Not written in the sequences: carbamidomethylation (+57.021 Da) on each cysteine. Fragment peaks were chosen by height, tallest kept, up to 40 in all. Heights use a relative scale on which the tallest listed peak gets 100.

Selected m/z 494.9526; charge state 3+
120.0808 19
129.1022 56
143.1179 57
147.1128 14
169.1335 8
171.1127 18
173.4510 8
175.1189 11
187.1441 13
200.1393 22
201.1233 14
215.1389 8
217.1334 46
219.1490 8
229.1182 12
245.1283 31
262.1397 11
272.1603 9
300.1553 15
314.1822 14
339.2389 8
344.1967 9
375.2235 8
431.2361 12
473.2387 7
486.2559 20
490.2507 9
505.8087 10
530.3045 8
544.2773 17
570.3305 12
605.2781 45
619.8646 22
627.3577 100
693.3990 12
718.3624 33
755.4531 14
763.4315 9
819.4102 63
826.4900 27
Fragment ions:
- F immonium, 120.0808
- y1, 175.1189
- internal AK, 200.1393
- internal VE-28, 201.1233
- a2, 217.1334
- internal VE, 229.1182
- b2, 245.1283
- internal VEA, 300.1553
- y6(2+), 314.1822
- b3, 344.1967
- y4, 431.2361
- b4, 473.2387
- y10(2+), 505.8087
- y5, 530.3045
- b5, 544.2773
- y11(2+), 570.3305
- y12(2+), 619.8646
- y6, 627.3577
- y13(2+), 693.3990
- y7, 755.4531
- y8, 826.4900
Rank 1: PFVEAIAKPVNAAR
Reliability: 99%
Modified residues: none
Molecular formula: C68H111N19O18
Intensity explained: 52%
Backbone bonds with an ion: 11 of 13
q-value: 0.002
Specificity: one end was not made by the enzyme

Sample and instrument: The study covers Sulfurospirillum multivorans and Sulfurospirillum cavolei NBRC 109482. Proteomics of Sulfurospirillum multivorans and Sulfurospirillum cavolei to study fermentative hydrogen production. Cells were grown on pyruvate alone (fermentation) or pyruvate with fumarate as electron acceptor (respiration), and their proteomes were compared to identify the hydrogenase and enzymes involved in fermentation. The sample: material: cells; extract: crude extract, short SDS gel cleanup. Digestion of the proteins employed trypsin. Instrument: Orbitrap Fusion, HCD.